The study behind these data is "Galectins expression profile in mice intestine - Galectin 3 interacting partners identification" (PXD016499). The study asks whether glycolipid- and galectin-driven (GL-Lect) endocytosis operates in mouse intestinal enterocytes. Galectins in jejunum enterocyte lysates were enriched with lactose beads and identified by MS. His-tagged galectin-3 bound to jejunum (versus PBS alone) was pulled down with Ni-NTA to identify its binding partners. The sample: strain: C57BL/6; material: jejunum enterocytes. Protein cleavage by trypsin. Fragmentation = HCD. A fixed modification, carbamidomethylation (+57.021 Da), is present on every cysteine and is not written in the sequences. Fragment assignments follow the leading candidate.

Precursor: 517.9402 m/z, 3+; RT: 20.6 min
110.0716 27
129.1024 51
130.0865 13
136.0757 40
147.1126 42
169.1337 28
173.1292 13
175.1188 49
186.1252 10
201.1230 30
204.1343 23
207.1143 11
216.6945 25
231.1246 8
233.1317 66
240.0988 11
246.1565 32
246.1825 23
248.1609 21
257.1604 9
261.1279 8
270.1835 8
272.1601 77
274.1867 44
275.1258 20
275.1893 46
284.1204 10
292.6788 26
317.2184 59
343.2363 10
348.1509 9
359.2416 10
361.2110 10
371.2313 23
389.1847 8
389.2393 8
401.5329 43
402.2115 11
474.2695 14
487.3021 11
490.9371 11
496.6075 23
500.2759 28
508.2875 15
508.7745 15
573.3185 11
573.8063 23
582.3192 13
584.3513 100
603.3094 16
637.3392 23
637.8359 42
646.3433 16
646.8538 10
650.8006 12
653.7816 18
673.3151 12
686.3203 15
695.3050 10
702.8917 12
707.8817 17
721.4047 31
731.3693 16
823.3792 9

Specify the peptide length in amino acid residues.
It has 13 residues.

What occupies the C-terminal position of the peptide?
R = arginine.

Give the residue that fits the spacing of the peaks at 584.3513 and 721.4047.
Observed difference: 137.0534. Matching residue: histidine (H). Residue mass: 137.0589.

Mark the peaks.
m/z 175.1188: y1 +R
m/z 487.3021: y4 +AQL
m/z 584.3513: y5 +P
m/z 292.6788: y5^2+
m/z 721.4047: y6 +H
m/z 361.2110: y6^2+
m/z 582.3192: y10^2+
m/z 646.3433: y11^2+ +Q
m/z 702.8917: y12^2+ +L
m/z 261.1279: b2 +M(ox)L
m/z 389.1847: b3 +Q
m/z 573.3185: y10-H2O^2+
m/z 573.8063: y10-NH3^2+
m/z 637.3392: y11-H2O^2+
m/z 637.8359: y11-NH3^2+
m/z 233.1317: a2
m/z 496.6075: p-CH4SO^3+
m/z 110.0716: imm. H

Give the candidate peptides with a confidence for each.
M(ox)LQQEGKHPAQLR
P(correct): 99%
Probably mixed in: HHYEQQQEDLAR (3+), giving y2 246.1565, b2 275.1258, y3 359.2416, y4 474.2695, y5 603.3094, y6 731.3693